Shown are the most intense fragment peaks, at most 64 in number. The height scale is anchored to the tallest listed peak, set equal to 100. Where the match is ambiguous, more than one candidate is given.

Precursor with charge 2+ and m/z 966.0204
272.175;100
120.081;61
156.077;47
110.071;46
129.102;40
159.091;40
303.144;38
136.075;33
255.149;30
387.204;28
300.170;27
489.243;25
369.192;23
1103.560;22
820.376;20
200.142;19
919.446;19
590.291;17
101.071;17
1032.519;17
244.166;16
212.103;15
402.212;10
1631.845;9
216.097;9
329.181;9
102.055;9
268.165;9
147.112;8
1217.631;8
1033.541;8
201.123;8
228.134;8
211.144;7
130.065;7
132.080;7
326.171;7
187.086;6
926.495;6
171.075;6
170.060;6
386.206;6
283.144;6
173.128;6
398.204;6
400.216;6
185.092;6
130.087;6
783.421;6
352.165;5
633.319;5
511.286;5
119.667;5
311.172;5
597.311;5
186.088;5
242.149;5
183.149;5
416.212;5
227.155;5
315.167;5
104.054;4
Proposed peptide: WISLNTLALVTETSVFH
How sure: secure, 99%
Also possible: n/a
Calculated monoisotopic mass: 1930.0200 Da
Explained intensity: 65%
Bond coverage: 11 of 16
Source protein: Clathrin heavy chain (Chc, P29742)
Termini: one end was not made by the enzyme
Order not shown by the fragments: W1-I2, L4-L7, T11-E12
Peak assignments:
272.175;100 [a2]
120.081;61 [immonium F]
156.077;47 [y1]
110.071;46 [immonium H]
129.102;40 [unknown]
159.091;40 [immonium W]
303.144;38 [y2]
136.075;33 [unknown]
255.149;30 [unknown]
387.204;28 [b3]
300.170;27 [b2]
489.243;25 [y4]
369.192;23 [b3-H2O]
1103.560;22 [y10]
820.376;20 [y7]
200.142;19 [unknown]
919.446;19 [y8]
590.291;17 [y5]
101.071;17 [unknown]
1032.519;17 [y9]
244.166;16 [unknown]
212.103;15 [unknown]
402.212;10 [y3]
1631.845;9 [y15]
216.097;9 [int. NT]
329.181;9 [int. LNT]
102.055;9 [immonium E]
268.165;9 [unknown]
147.112;8 [unknown]
1217.631;8 [unknown]
1033.541;8 [unknown]
201.123;8 [int. IS]
228.134;8 [int. LN]
211.144;7 [unknown]
130.065;7 [unknown]
132.080;7 [unknown]
326.171;7 [unknown]
187.086;6 [unknown]
926.495;6 [unknown]
171.075;6 [unknown]
170.060;6 [unknown]
386.206;6 [unknown]
283.144;6 [unknown]
173.128;6 [int. IS-CO]
398.204;6 [unknown]
400.216;6 [int. NTLA]
185.092;6 [unknown]
130.087;6 [unknown]
783.421;6 [unknown]
352.165;5 [unknown]
633.319;5 [unknown]
511.286;5 [unknown]
119.667;5 [unknown]
311.172;5 [int. LNT-H2O]
597.311;5 [b5-NH3]
186.088;5 [unknown]
242.149;5 [unknown]
183.149;5 [unknown]
416.212;5 [int. SLNT]
227.155;5 [unknown]
315.167;5 [int. SLN]
104.054;4 [unknown]

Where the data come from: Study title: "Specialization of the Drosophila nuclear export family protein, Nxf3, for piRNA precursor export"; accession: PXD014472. The sample derives from Drosophila melanogaster. Sample conditions: strain: w1118; material: ovary; genotype: wild type (control); time: 3-5 days old; treatment: Nxf3 immunoprecipitation; extract: anti-Nxf3 immunoprecipitate, on-bead trypsin digest. The proteins were cleaved with trypsin. MS instrument: Q Exactive HF | fragmentation: HCD.